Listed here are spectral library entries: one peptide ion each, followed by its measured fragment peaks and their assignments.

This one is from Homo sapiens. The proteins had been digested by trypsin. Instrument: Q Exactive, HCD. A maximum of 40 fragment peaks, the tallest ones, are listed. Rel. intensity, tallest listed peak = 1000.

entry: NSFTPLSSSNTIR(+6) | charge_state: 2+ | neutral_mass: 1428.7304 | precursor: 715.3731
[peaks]
(108.952,57)
(110.072,81)
(120.081,359) immonium F
(136.076,86)
(155.128,55)
(161.093,50)
(174.087,101) a2
(181.140,115) y1
(183.150,66) PL-CO internal
(202.084,192) b2
(211.143,58) PL internal
(221.130,45) FT-CO internal
(239.113,52)
(242.114,46)
(249.123,79) FT internal
(281.137,80)
(309.132,78)
(331.137,67) b3-H2O
(336.153,45)
(349.152,277) b3
(394.219,81)
(422.216,118)
(432.191,51) b4-H2O
(450.200,65) b4
(490.778,102) y9++
(587.319,89)
(683.372,62) y6
(684.820,45)
(770.413,207) y7
(771.405,52)
(854.477,60)
(883.488,92) y8
(894.472,130)
(980.360,69)
(980.548,1000) y9
(1007.553,86)
(1037.568,44)
(1081.606,214) y10
(1082.577,128)
(1228.649,70) y11
Confidence in the match: very high, 99%

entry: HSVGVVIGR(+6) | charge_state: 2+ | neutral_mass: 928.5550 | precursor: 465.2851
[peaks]
(110.072,1000) immonium H
(117.104,14)
(138.066,27)
(152.082,30)
(156.077,21)
(159.113,18)
(164.113,22) y1-NH3
(179.093,28)
(180.077,29)
(181.139,77) y1
(195.088,27)
(197.104,60) a2
(207.088,44) b2-H2O
(221.135,33) y2-NH3
(225.099,326) b2
(238.161,21) y2
(244.130,14) SVG internal
(256.166,33) VGV internal
(276.145,59)
(278.161,17)
(288.145,30)
(294.157,12)
(306.155,16) b3-H2O
(324.167,28) b3
(334.218,30) y3-NH3
(343.199,17) SVGV internal
(351.245,19) y3
(441.278,14)
(447.768,15)
(450.315,51) y4
(452.259,15) a5
(456.280,264) precursor-H2O++
(480.261,15) b5
(549.384,25) y5
(579.326,15) b6
(606.404,243) y6
(705.472,323) y7
(774.493,26) y8-H2O
(792.504,513) y8
(802.489,132)
Confidence in the match: very high, 99%

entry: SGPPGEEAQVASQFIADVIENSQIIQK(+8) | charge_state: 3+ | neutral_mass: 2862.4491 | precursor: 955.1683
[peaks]
(101.072,236) immonium Q
(120.081,1000) immonium F
(137.104,181)
(155.127,488) y1
(159.092,171)
(216.098,260) SQ internal
(233.166,147) FI-CO internal
(242.151,207) QI internal
(261.161,142) FI internal
(265.177,224) y2-H2O
(266.160,383) y2-NH3
(283.186,494) y2
(381.179,156) PPGE internal
(396.271,745) y3
(447.225,156) FIAD internal
(476.722,173)
(509.356,326) y4
(512.243,225)
(525.229,223) b6
(542.233,146)
(572.271,186)
(621.296,229)
(654.276,212) b7
(693.321,337)
(724.447,217) y6
(725.309,157) b8
(733.347,148)
(759.935,202)
(808.386,135)
(838.490,510) y7
(853.372,353) b9
(950.508,189) y8-NH3
(952.440,542) b10
(967.533,833) y8
(1023.474,367) b11
(1080.617,810) y9
(1238.568,286) b13
(1294.720,264) y11
(1365.752,406) y12
(1385.640,262) b14
Confidence in the match: high, 90%

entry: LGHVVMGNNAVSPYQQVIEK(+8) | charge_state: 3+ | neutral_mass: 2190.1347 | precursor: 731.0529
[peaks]
(104.053,177) immonium M
(110.072,281) immonium H
(136.076,158) immonium Y
(155.127,178) y1
(233.128,186)
(266.160,150) y2-H2O
(284.170,176) y2
(301.130,126)
(308.172,330) b3
(379.245,135) y3-H2O
(389.183,193) PYQ internal
(407.241,299) b4
(439.223,162)
(453.217,303) b9-NH3++
(461.732,882) b9++
(474.739,141)
(488.739,124) b10-NH3++
(496.323,209) y4
(497.250,354) b10++
(506.310,347) b5
(506.782,530) y8++
(517.241,274) PYQQ internal
(550.296,233) y9++
(604.271,144)
(616.309,205) PYQQV internal
(624.381,151) y5
(637.348,268) b6
(703.338,221)
(752.443,250) y6
(808.417,406) b8
(809.409,189)
(915.507,313) y7
(916.493,135)
(922.460,333) b9
(993.495,725) b10
(1012.558,871) y8
(1092.553,136) b11
(1099.589,1000) y9
(1198.670,338) y10
(1199.648,189)
Confidence in the match: very high, 99%